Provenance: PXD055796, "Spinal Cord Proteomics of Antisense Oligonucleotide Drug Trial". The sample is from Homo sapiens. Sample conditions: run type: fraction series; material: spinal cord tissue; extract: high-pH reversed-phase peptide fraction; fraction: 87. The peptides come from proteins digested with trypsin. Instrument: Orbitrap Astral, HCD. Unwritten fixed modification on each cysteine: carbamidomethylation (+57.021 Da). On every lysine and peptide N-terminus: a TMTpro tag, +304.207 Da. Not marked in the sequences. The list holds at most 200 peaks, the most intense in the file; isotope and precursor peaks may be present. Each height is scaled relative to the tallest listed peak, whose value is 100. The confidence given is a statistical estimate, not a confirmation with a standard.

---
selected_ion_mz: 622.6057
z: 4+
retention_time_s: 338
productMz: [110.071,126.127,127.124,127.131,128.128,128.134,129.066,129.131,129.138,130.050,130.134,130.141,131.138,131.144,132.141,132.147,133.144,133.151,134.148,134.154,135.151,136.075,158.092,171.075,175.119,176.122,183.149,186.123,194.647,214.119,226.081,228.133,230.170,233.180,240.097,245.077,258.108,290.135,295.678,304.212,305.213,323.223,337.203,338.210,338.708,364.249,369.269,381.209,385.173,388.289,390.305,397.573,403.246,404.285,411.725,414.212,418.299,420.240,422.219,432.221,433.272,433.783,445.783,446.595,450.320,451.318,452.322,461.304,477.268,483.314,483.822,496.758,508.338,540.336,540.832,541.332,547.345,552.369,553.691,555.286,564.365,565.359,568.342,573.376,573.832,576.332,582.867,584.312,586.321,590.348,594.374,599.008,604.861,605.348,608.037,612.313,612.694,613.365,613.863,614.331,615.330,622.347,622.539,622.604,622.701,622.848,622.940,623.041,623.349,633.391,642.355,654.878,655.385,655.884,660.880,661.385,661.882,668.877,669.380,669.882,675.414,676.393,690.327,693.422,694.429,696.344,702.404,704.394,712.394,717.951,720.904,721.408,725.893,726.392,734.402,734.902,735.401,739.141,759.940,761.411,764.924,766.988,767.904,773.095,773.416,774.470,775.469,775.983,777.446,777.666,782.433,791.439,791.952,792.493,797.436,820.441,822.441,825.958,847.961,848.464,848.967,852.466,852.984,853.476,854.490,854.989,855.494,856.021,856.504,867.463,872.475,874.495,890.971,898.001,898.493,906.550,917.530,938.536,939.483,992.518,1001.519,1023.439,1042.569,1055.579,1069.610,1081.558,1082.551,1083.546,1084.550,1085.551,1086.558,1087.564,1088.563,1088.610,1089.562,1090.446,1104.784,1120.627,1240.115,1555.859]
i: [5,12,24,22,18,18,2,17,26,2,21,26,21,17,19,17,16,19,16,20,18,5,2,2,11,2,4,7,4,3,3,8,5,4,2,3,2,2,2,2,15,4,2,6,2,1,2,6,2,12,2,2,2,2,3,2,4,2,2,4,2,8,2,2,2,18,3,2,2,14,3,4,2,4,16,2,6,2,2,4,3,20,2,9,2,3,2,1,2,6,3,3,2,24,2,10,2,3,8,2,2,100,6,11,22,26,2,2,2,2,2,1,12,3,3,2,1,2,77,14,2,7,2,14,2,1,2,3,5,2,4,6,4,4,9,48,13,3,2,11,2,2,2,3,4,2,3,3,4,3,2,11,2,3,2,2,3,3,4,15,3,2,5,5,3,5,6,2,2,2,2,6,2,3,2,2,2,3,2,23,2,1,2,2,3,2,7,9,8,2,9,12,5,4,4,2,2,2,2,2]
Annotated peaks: 451.318 (y1); 565.359 (y2); 693.422 (y3); 792.493 (y4); 906.550 (y5); 704.394 (y9++); 369.269 (b1++); 433.783 (b2++); 483.314 (b3++); 540.832 (b4++); 605.348 (b5++); 669.380 (b6++); 734.902 (b7++); 791.439 (b8++); 848.464 (b9++); 898.001 (b10++); 675.414 (y3-H2O); 676.393 (y3-NH3); 775.469 (y4-NH3); 660.880 (b6-NH3++); 725.893 (b7-H2O++); 726.392 (b7-NH3++); 782.433 (b8-H2O++); 622.604 (p++++); 186.123 (int. NV-CO); 214.119 (int. NV); 228.133 (int. LN); 240.097 (int. EQ-H2O); 245.077 (int. DE); 258.108 (int. EQ); 305.213 (cleaved tag); 126.127 (tag reporter); 127.124 (tag reporter); 127.131 (tag reporter); 128.128 (tag reporter); 128.134 (tag reporter); 129.131 (tag reporter); 129.138 (tag reporter); 130.134 (tag reporter); 130.141 (tag reporter); 131.138 (tag reporter); 131.144 (tag reporter); 132.141 (tag reporter); 132.147 (tag reporter); 133.144 (tag reporter); 133.151 (tag reporter); 134.148 (tag reporter); 134.154 (tag reporter); 135.151 (tag reporter); 452.322 (y1 M+1); 541.332 (b4++ M+1); 661.385 (b6-NH3++ M+1); 661.882 (b6-NH3++ M+2); 669.882 (b6++ M+1); 694.429 (y3 M+1); 735.401 (b7++ M+1); 848.967 (b9++ M+1)
Best candidate: KEVDEQMLNVQNK 99%
Chemical formula: C89[13C]21H186N22[15N]6O33S
Precursor error: -1.9 ppm
Bond coverage: 12 of 12
Cleavage: one end was not made by the enzyme
Residues whose order the peaks leave open: none